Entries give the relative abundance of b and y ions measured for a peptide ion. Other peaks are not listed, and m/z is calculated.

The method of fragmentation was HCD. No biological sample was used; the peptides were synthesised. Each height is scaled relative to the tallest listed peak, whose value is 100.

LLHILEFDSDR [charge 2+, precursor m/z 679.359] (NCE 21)
175.119 [4%] "y1"
227.175 [2%] "b2"
364.234 [28%] "b3"
377.178 [6%] "y3"
477.318 [20%] "b4"
492.205 [3%] "y4"
566.275 [100%] "y9++"
590.402 [10%] "b5"
622.817 [7%] "y10++"
639.273 [11%] "y5"
719.445 [8%] "b6"
768.316 [18%] "y6"
866.513 [3%] "b7"
881.400 [37%] "y7"
981.540 [4%] "b8"
994.484 [23%] "y8"
1131.543 [6%] "y9"
1183.599 [3%] "b10"

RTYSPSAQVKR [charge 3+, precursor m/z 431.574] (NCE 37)
175.119 [37%] "y1"
201.645 [1%] "y3++"
254.629 [1%] "b4++"
258.156 [8%] "b2"
301.193 [3%] "y5++"
303.214 [15%] "y2"
344.709 [1%] "y6++"
402.282 [29%] "y3"
421.219 [30%] "b3"
508.251 [100%] "b4"
530.341 [31%] "y4"
601.378 [39%] "y5"
688.410 [38%] "y6"
692.336 [22%] "b6"
763.373 [9%] "b7"
785.463 [11%] "y7"
872.495 [1%] "y8"
891.432 [4%] "b8"

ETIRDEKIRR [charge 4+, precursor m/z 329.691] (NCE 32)
166.114 [11%] "y2++"
175.119 [89%] "y1"
222.656 [33%] "y3++"
286.703 [50%] "y4++"
308.158 [2%] "b5++"
324.861 [100%] "y7+++"
331.220 [5%] "y2"
351.224 [59%] "y5++"
362.556 [70%] "y8+++"
381.216 [1%] "b9+++"
396.239 [29%] "y9+++"
408.738 [52%] "y6++"
444.304 [6%] "y3"
615.310 [3%] "b5"

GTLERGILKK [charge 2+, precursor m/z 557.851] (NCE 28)
147.113 [58%] "y1"
159.076 [3%] "b2"
272.160 [1%] "b3"
275.208 [29%] "y2"
357.753 [2%] "y6++"
364.208 [1%] "b7++"
388.292 [9%] "y3"
401.203 [2%] "b4"
422.274 [1%] "y7++"
478.816 [6%] "y8++"
484.798 [5%] "b9++"
529.340 [3%] "y9++"
557.304 [36%] "b5"
614.326 [3%] "b6"
714.498 [5%] "y6"
727.410 [36%] "b7"
840.494 [100%] "b8"
843.541 [4%] "y7"
956.625 [4%] "y8"
968.589 [94%] "b9"

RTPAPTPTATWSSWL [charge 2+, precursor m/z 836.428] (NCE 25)
132.102 [1%] "y1"
258.156 [20%] "b2"
318.181 [100%] "y2"
405.213 [22%] "y3"
426.246 [50%] "b4"
447.246 [1%] "b9++"
492.245 [19%] "y4"
497.769 [10%] "b10++"
523.299 [3%] "b5"
590.809 [18%] "b11++"
624.346 [66%] "b6"
634.325 [30%] "b12++"
677.841 [28%] "b13++"
678.325 [33%] "y5"
770.881 [73%] "b14++"
779.372 [11%] "y6"
822.447 [17%] "b8"
850.409 [3%] "y7"
893.484 [36%] "b9"
994.532 [49%] "b10"
1048.510 [27%] "y9"
1180.611 [48%] "b11"
1246.610 [18%] "y11"
1267.643 [44%] "b12"
1354.675 [90%] "b13"
1414.700 [8%] "y13"

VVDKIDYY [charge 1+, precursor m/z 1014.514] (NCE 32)
199.144 [29%] "b2"
314.171 [35%] "b3"
345.145 [6%] "y2"
442.266 [44%] "b4"
555.350 [100%] "b5"
670.377 [69%] "b6"
701.350 [17%] "y5"
816.377 [14%] "y6"
833.440 [31%] "b7"
915.446 [2%] "y7"

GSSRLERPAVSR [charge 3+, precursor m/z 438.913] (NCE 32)
145.061 [10%] "b2"
175.119 [42%] "y1"
262.151 [12%] "y2"
265.158 [16%] "y5++"
343.209 [28%] "y6++"
361.219 [12%] "y3"
388.194 [10%] "b4"
393.714 [58%] "b7++"
407.730 [11%] "y7++"
432.257 [19%] "y4"
464.272 [37%] "y8++"
501.278 [9%] "b5"
527.294 [21%] "b10++"
529.309 [100%] "y5"
570.810 [23%] "b11++"
630.321 [24%] "b6"

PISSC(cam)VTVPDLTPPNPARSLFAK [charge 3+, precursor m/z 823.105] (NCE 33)
147.113 [8%] "y1"
183.113 [2%] "y3++"
211.144 [21%] "b2"
218.150 [8%] "y2"
298.176 [18%] "b3"
365.218 [5%] "y3"
385.208 [4%] "b4"
445.266 [2%] "y8++"
502.288 [2%] "y9++"
545.239 [8%] "b5"
550.814 [16%] "y10++"
565.334 [1%] "y5"
599.341 [100%] "y11++"
644.307 [9%] "b6"
649.864 [5%] "y12++"
706.406 [4%] "y13++"
721.436 [1%] "y6"
745.355 [9%] "b7"
812.446 [24%] "y15++"
844.423 [11%] "b8"
861.981 [4%] "y16++"
889.525 [11%] "y8"
912.504 [6%] "y17++"
962.039 [2%] "y18++"
1003.568 [3%] "y9"
1042.054 [2%] "y19++"
1056.503 [5%] "b10"
1085.570 [3%] "y20++"
1100.621 [19%] "y10"
1129.086 [7%] "y21++"
1185.628 [1%] "y22++"
1197.674 [47%] "y11"
1270.635 [2%] "b12"
1298.722 [6%] "y12"
1411.806 [2%] "y13"
1623.885 [18%] "y15"
1722.954 [1%] "y16"
1824.001 [1%] "y17"

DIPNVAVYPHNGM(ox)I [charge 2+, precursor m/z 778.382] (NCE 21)
229.118 [1%] "b2"
326.171 [1%] "b3"
440.214 [1%] "b4"
539.282 [7%] "b5"
587.261 [1%] "y5"
610.320 [3%] "b6"
664.327 [100%] "y12++"
684.313 [10%] "y6"
709.388 [4%] "b7"
720.869 [1%] "y13++"
847.377 [13%] "y7"
872.451 [3%] "b8"
946.445 [7%] "y8"
1017.482 [14%] "y9"
1116.551 [2%] "y10"
1230.594 [1%] "y11"
1327.646 [2%] "y12"

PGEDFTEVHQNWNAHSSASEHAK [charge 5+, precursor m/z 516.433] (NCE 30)
147.113 [25%] "y1"
155.081 [28%] "b2"
178.108 [10%] "y3++"
218.150 [23%] "y2"
284.124 [36%] "b3"
286.145 [6%] "y5++"
342.165 [6%] "y10+++"
355.209 [25%] "y3"
399.151 [100%] "b4"
408.696 [9%] "y8++"
477.225 [43%] "y9++"
484.251 [18%] "y4"
506.722 [10%] "b9++"
512.744 [22%] "y10++"
546.219 [31%] "b5"
568.593 [56%] "y15+++"
569.765 [23%] "y11++"
570.751 [7%] "b10++"
571.283 [25%] "y5"
601.615 [38%] "y16+++"
627.773 [18%] "b11++"
642.321 [19%] "y6"
644.630 [37%] "y17+++"
646.279 [10%] "b17+++"
662.805 [7%] "y12++"
678.312 [77%] "y18+++"
719.827 [17%] "y13++"
727.335 [22%] "y19+++"
729.353 [21%] "y7"
765.677 [35%] "y20+++"
776.310 [20%] "b7"
783.856 [18%] "y14++"
816.385 [38%] "y8"
852.385 [18%] "y15++"
875.378 [7%] "b8"

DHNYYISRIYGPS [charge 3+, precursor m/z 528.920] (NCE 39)
106.050 [19%] "y1"
203.103 [39%] "y2"
253.093 [100%] "b2"
260.124 [8%] "y3"
367.136 [43%] "b3"
525.244 [42%] "b8++"
530.199 [34%] "b4"
581.786 [6%] "b9++"
663.317 [2%] "b10++"
691.828 [3%] "b11++"
692.373 [6%] "y6"
693.263 [9%] "b5"
779.405 [27%] "y7"
806.347 [2%] "b6"
892.489 [8%] "y8"